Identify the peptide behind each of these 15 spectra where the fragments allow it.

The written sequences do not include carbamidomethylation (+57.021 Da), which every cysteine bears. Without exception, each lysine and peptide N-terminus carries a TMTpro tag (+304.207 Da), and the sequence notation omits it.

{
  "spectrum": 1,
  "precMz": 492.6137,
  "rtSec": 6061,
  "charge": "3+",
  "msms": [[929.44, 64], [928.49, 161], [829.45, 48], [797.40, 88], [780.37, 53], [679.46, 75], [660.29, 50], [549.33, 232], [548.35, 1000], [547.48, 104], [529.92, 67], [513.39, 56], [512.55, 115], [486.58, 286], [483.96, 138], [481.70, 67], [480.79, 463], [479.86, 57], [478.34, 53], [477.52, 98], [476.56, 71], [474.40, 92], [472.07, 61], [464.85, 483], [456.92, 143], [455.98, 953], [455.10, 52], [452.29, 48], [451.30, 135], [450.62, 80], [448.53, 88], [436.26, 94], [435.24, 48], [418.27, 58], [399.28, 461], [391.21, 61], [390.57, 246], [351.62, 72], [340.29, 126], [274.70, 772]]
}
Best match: no reliable match

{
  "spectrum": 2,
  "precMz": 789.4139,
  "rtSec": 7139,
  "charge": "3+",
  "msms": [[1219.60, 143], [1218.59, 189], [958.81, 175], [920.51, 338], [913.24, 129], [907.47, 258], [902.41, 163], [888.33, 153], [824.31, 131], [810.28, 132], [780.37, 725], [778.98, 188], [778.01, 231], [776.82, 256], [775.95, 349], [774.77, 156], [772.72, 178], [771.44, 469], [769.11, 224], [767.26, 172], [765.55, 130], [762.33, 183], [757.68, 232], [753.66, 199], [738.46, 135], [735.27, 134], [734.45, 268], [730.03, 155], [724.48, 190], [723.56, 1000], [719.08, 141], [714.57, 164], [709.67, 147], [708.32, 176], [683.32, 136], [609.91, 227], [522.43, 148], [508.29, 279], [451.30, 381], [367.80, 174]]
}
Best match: no confident match

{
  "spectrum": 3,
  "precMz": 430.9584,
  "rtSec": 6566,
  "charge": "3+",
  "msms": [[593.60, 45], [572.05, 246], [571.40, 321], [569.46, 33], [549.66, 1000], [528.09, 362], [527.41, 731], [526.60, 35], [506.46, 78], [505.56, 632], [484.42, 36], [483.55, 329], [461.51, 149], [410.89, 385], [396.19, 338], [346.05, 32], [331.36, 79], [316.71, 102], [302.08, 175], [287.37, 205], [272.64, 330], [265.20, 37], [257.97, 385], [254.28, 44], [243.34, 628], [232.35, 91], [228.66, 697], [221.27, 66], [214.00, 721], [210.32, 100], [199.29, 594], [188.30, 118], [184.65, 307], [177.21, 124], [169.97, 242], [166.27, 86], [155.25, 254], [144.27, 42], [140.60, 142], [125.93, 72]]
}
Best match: unassigned

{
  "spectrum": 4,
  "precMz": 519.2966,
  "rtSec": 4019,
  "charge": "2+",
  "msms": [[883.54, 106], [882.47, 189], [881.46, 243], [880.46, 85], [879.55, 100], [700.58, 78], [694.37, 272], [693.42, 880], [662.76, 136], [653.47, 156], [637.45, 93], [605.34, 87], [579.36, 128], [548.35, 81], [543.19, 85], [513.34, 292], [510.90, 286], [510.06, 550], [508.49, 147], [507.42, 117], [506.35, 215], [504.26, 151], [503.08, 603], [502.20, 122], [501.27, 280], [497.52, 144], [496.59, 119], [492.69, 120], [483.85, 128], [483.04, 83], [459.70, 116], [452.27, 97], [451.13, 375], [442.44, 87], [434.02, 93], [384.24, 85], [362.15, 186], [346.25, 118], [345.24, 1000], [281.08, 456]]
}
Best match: no peptide assigned

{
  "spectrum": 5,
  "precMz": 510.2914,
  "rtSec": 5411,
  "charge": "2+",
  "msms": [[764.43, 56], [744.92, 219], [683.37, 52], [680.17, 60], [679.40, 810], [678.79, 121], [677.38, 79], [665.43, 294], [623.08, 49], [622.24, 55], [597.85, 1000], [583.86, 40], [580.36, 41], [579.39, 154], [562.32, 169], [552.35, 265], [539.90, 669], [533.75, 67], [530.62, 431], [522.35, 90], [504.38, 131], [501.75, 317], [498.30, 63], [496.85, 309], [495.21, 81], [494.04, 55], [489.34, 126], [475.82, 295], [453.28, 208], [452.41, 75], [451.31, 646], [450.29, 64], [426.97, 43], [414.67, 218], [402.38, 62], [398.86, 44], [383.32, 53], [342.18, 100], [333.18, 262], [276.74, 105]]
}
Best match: unassigned

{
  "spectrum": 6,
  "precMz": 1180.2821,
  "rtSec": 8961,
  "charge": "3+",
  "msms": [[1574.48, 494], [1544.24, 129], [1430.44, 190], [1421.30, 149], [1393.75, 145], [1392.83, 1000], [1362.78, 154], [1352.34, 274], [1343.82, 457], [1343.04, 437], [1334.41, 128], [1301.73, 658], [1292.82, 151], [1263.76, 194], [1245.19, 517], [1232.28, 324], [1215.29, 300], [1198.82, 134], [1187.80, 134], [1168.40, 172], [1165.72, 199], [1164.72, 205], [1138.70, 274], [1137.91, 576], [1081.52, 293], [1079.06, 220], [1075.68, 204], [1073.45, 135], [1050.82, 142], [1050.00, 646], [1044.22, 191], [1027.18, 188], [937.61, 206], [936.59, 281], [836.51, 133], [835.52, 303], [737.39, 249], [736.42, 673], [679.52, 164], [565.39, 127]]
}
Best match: unassigned

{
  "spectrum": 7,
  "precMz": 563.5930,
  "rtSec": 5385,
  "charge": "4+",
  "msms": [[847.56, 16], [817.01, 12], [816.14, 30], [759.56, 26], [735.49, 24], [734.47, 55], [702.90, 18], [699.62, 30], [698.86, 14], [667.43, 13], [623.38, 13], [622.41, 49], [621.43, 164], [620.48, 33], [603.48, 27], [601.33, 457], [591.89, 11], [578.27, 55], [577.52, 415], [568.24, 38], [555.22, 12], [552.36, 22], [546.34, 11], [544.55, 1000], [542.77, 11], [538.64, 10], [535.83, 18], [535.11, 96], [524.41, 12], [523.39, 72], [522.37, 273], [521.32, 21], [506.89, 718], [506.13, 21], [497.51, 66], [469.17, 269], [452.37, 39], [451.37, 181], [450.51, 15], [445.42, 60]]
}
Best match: LAMLNAQKAGHGK
Probability correct: 55%
Assignments:
- y1, 451.37
- y1 13C, 452.37
- y8+++, 469.17
- y9+++, 506.89
- b12+++, 601.33
- y6++, 603.48
- b3, 620.48

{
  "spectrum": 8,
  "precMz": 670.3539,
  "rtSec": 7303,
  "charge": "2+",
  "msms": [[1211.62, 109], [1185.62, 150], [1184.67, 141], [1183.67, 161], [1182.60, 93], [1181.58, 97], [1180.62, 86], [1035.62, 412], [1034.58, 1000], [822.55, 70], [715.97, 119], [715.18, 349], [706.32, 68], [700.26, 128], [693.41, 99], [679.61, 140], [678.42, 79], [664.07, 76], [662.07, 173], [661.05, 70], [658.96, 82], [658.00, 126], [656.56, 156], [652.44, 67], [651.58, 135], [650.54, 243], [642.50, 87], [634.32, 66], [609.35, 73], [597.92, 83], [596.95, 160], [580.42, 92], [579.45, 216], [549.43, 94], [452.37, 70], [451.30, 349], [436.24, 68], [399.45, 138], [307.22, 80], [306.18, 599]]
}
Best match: unassigned

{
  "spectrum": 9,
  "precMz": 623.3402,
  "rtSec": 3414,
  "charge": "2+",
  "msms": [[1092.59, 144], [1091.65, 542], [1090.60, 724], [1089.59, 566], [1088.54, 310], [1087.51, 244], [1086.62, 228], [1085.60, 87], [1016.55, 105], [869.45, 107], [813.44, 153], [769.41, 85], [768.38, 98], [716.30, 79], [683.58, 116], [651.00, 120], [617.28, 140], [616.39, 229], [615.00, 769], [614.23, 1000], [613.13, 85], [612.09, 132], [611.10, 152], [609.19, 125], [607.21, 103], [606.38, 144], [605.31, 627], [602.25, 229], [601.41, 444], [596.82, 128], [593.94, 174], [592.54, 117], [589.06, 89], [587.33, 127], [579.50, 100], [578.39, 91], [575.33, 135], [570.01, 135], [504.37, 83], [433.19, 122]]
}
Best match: QATYTTTR
Probability correct: 65%
Assignments:
- b1, 433.19
- b2, 504.37
- b3-H2O, 587.33
- b3, 605.31
- b3 13C, 606.38
- p-H2O++, 614.23
- b4, 768.38
- y7, 813.44
- b5, 869.45

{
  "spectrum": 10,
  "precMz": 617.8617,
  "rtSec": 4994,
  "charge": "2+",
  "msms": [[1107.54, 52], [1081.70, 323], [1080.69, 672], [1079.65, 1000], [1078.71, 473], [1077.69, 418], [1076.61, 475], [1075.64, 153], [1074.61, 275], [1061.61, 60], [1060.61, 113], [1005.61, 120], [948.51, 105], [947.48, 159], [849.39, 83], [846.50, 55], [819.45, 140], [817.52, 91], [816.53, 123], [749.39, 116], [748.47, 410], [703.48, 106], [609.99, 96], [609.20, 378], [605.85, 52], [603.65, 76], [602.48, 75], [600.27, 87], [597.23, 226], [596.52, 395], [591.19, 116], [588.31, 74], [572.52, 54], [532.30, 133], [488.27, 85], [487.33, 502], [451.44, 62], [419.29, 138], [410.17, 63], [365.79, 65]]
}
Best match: NLSEAQLR
Probability correct: 90%
Assignments:
- b1, 419.29
- y4, 487.33
- y4 13C, 488.27
- b2, 532.30
- b3-NH3, 602.48
- p-H2O++, 609.20
- y6, 703.48
- b4, 748.47
- b4 13C, 749.39
- y7, 816.53
- b5, 819.45
- b6, 947.48
- b6 13C, 948.51
- b7, 1060.61
- b7 13C, 1061.61

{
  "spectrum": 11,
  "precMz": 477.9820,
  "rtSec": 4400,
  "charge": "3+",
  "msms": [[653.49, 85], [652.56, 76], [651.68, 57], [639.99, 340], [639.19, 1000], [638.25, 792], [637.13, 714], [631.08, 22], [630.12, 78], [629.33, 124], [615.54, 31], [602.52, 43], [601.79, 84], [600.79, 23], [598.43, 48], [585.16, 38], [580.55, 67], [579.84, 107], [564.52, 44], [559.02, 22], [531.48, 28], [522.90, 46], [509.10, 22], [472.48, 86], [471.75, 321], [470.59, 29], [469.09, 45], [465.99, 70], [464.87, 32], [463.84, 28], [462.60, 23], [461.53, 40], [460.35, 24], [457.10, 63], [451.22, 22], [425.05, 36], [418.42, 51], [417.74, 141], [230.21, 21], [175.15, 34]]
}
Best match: PKPINVR
Probability correct: 75%
Assignments:
- y1, 175.15
- b2++, 417.74
- b4++, 522.90
- b5++, 579.84
- y5, 598.43
- b6++, 629.33

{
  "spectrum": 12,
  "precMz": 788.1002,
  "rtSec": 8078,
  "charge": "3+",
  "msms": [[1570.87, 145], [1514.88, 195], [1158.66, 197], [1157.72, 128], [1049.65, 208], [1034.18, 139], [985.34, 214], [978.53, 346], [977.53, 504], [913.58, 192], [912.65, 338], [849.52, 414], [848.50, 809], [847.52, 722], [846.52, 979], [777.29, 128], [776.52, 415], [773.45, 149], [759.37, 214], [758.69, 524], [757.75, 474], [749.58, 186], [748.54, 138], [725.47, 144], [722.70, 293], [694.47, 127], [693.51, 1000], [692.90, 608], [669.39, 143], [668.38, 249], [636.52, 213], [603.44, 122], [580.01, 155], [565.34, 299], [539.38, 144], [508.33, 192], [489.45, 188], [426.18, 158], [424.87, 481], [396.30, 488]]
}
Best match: unknown

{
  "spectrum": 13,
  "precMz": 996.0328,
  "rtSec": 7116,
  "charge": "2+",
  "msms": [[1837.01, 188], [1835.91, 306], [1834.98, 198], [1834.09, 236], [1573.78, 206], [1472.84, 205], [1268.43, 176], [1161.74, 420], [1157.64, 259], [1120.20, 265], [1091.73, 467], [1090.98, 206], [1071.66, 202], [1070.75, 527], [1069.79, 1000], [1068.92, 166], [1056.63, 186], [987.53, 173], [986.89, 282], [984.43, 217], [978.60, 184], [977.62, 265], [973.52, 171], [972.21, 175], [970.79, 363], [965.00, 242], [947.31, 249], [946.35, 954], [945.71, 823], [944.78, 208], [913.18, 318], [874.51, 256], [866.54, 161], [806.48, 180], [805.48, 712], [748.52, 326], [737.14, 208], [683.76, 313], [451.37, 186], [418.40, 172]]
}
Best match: no reliable match

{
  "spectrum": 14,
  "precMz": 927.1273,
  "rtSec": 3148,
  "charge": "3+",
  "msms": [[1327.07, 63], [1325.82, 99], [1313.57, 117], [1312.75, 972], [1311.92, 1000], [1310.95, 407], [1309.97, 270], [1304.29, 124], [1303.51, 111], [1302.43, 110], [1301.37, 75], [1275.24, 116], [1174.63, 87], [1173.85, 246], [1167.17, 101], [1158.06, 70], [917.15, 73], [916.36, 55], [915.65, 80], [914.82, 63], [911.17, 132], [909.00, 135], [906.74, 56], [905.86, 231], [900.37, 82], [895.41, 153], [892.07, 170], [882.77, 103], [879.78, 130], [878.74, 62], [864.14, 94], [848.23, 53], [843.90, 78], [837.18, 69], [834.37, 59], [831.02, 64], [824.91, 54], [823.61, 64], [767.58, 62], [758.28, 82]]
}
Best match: unknown

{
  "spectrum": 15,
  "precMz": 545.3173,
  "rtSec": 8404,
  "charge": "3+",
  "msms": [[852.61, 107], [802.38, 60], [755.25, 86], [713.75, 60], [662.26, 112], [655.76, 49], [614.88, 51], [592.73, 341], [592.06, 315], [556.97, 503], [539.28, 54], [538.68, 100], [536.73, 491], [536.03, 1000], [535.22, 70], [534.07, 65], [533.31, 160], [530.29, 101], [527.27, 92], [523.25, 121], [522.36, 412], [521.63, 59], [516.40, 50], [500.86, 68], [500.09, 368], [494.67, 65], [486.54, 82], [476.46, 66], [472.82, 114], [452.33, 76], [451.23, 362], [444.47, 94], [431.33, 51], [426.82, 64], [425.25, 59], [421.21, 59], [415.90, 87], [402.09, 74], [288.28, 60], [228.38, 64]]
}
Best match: FSPTDFLAK
Probability correct: 90%
Assignments:
- b5++, 426.82
- y1, 451.23
- y6++, 500.09
- y2, 522.36
- y2 13C, 523.25
- b7++, 556.97
- y8++, 592.06
- b8++, 592.73
- b5, 852.61

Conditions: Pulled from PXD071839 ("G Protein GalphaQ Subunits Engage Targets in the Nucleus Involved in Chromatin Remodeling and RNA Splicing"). The material is from Homo sapiens. Biotin labeling (500 µM, 1 h), streptavidin pulldown, on-bead trypsin digestion, TMT10plex labeling, high-pH reversed-phase fractionation into 8 fractions; nano-LC C18 on Orbitrap Fusion with multinotch SPS-MS3; Proteome Discoverer 2.4. Sample conditions: strain: HEK293A; material: cells; extract: streptavidin pulldown of biotinylated proteins; multiplexed conditions: Galphaq(Q209L)-TurboID, Galphaq(wild type)-TurboID, TurboID-CaaX control. The proteins had been digested by trypsin. MS2 spectra: CID, acquired on Orbitrap Fusion. Expect fragment mass errors of up to 0.5 m/z.